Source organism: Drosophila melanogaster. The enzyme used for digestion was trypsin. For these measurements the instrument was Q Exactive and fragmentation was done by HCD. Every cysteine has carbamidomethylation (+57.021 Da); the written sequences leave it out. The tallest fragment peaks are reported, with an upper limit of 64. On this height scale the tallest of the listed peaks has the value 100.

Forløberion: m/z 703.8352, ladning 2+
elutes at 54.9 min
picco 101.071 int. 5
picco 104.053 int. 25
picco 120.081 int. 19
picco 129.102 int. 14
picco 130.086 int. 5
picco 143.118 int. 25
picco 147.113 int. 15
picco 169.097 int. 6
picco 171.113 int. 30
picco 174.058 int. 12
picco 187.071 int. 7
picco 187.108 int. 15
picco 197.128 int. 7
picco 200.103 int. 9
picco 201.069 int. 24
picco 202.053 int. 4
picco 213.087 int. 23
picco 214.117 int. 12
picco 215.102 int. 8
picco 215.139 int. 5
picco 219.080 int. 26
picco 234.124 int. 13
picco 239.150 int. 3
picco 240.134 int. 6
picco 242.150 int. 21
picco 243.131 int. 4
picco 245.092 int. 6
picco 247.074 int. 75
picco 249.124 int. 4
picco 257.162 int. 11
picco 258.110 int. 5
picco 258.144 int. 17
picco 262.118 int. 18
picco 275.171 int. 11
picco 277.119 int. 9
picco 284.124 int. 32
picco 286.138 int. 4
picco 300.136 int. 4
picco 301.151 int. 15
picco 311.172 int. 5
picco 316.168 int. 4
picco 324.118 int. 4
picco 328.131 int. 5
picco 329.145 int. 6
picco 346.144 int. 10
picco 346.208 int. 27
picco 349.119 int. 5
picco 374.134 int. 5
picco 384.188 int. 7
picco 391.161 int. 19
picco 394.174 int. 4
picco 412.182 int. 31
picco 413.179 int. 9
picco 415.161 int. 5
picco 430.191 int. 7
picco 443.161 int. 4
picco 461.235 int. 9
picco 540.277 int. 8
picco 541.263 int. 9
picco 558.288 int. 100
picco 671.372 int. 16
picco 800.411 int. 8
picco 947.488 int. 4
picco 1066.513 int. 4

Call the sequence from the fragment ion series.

The precursor appears at m/z 703.8352 with charge 2+; its neutral mass is 1405.656 Da.

Beginning at water plus a proton (19.018), read the y ions from the C-terminus:
y1 147.113: +128.095 = K
y2 275.171: +128.058 = Q
y3 346.208: +71.037 = A
y4 461.235: +115.027 = D
y5 558.288: +97.053 = P
y6 671.372: +113.084 = L/I
y7 800.411: +129.039 = E
y8 947.488: +147.077 = F
Gap from the last y ion to MH+: 459.18 = a gap of unknown composition

We read the b series from the N-terminus, starting from a proton (1.007):
b2 247.074: +246.067 = perhaps D + M (order unknown)
b3 346.144: +99.070 = V

Given the precursor mass, the b ion at 346.144 and the y ion at 947.488 break bonds that are 114.04 apart: N

Combined: [246.067]VNFELPDAQK. These steps give only the mass of each gap. Mass does not tell L from I, so L stands for either.

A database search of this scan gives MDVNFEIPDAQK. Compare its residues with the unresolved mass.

- MD: calculated 246.067, observed 246.067
The peptide's calculated mass is 1405.655 Da.

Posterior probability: 99%
Identified fragments:
101.071 imm. Q
104.053 imm. M
120.081 imm. F
129.102 y_1-H2O
130.086 y_1-NH3
147.113 y_1
187.071 int. DA
187.108 int. DV-CO
200.103 int. AQ
213.087 int. PD
214.117 int. VN
215.102 int. DV
219.080 a_2
234.124 int. NF-CO
247.074 b_2
249.124 int. FE-CO
257.162 y_2-H2O
258.144 y_2-NH3
262.118 int. NF
275.171 y_2
277.119 int. FE
284.124 int. PDA
328.131 b_3-H2O
329.145 int. DVN
346.144 b_3
346.208 y_3
391.161 int. NFE
412.182 int. PDAQ
443.161 b_4-NH3
461.235 y_4
540.277 y_5-H2O
541.263 y_5-NH3
558.288 y_5
671.372 y_6
800.411 y_7
947.488 y_8